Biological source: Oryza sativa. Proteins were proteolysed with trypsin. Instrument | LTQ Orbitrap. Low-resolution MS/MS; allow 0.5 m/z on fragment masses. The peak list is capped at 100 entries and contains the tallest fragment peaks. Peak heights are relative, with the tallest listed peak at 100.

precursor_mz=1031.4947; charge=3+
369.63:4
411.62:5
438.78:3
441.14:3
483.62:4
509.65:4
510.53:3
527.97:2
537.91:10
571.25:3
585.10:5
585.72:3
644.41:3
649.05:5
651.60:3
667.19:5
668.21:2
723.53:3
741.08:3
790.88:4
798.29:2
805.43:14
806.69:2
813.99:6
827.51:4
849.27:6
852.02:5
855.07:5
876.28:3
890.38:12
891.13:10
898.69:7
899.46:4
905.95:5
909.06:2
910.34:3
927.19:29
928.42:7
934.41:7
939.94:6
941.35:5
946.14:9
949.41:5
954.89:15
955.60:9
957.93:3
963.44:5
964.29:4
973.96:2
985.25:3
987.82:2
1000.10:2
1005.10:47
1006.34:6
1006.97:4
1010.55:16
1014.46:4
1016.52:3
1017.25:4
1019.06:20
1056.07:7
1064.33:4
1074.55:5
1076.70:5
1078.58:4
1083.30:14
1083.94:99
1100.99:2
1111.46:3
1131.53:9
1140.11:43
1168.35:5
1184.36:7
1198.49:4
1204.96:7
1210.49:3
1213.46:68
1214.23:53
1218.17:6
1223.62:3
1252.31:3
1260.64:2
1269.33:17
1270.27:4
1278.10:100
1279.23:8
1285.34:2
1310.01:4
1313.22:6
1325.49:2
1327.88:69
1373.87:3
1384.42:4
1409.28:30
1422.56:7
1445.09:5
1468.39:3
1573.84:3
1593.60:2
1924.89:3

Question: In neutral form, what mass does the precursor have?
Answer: It is 3091.462 Da, since (m/z − 1.00728) × 3 gives that value.

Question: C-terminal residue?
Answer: That is arginine (R).

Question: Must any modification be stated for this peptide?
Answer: No.

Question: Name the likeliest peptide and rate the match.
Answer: GFAYVEFLEQEAVQEALNLNESELHGR (confidence 0.99)

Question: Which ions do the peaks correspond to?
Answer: y8 941.35 | y10 1168.35 | y14++ 805.43 | y16++ 890.38 | y17++ 954.89 | y18++ 1019.06 | y19++ 1083.94 | y20++ 1140.11 | y21++ 1213.46 | y22++ 1278.10 | y23++ 1327.88 | y24++ 1409.28 | b5 537.91 | b6 667.19 | b8 927.19 | b10 1184.36 | b12 1384.42 | b17 1924.89 | b6-H2O 649.05 | b14-H2O 1593.60 | y17-H2O++ or y17-NH3++ 946.14 | y20-NH3++ or y20-H2O++ 1131.53 | y22-H2O++ or y22-NH3++ 1269.33 | b6 iso1 668.21